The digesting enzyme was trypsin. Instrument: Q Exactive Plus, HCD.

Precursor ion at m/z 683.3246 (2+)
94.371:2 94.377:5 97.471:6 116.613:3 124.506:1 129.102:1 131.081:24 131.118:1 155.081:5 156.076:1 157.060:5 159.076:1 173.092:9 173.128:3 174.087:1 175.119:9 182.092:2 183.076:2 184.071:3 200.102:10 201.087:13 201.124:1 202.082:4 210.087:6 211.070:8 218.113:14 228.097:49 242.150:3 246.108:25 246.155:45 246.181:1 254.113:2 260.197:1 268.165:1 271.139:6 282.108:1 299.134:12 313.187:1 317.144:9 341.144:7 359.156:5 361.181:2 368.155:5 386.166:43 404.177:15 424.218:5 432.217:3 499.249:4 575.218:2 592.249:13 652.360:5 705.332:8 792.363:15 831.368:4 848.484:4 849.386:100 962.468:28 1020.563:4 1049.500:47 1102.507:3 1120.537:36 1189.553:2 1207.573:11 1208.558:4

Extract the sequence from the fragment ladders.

A precursor at m/z 683.3246 with charge 2+ means a neutral mass of 1364.635 Da.

y ladder, read from the C-terminal end, beginning with water plus a proton (19.018):
y1 175.119: +156.101 = R
y2 246.155: +71.036 = A
y3 361.181: +115.026 = D
y4 432.217: +71.036 = A
y5 592.249: +160.032 = C(+57.02)
y6 705.332: +113.083 = L/I
y7 792.363: +87.031 = S
y8 849.386: +57.023 = G
y9 962.468: +113.082 = L/I
y10 1049.500: +87.032 = S
y11 1120.537: +71.037 = A
y12 1207.573: +87.036 = S
Beyond the last y ion, up to the whole peptide (MH+): 158.07 = T with the terminal +57.02

b ladder from the N-terminus, baseline proton = 1.007:
b1 159.076: +158.069 = T with the terminal +57.02
b2 246.108: +87.032 = S
b3 317.144: +71.036 = A
b4 404.177: +87.033 = S

matched_peptide = (cam)-TSASIGSLC(cam)ADAR; calculated_mass = 1364.635 Da. The masses do not tell L from I, so that choice is not read from the ladders.

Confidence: fairly confident
Interpreted peaks: y8 = 849.386; b2-18 = 228.097; y10 = 1049.500; y2 = 246.155; b4-18 = 386.166; y11 = 1120.537; y9 = 962.468; b2 = 246.108; a1 = 131.081; y7 = 792.363; b4 = 404.177; a2 = 218.113; y5 = 592.249; b3-18 = 299.134; y12 = 1207.573; y1 = 175.119; b3 = 317.144; y6 = 705.332; b5-18 = 499.249; y8-18 = 831.368; y4 = 432.217; internal SI-28 = 173.128; y3 = 361.181; y5-17 = 575.218; y12-18 = 1189.553; internal SI = 201.124; b1 = 159.076